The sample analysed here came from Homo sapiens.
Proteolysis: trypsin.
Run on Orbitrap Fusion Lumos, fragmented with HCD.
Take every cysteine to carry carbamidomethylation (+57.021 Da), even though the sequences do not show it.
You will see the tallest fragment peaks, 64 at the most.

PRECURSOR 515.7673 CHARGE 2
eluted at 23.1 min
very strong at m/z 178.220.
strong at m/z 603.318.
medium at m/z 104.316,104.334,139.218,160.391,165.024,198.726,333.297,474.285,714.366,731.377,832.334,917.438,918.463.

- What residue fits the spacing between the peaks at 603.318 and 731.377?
  Difference 128.059, in line with glutamine (Q) (residue mass 128.059).

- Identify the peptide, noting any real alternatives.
    LGEQEGK[GG]R [0.99]

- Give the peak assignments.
  474.285 -> y3 | 603.318 -> y4 | 714.366 -> y5-NH3 | 731.377 -> y5 | 917.438 -> y7

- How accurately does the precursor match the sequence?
  A theoretical m/z of 515.7674 puts the error at -0.3 ppm.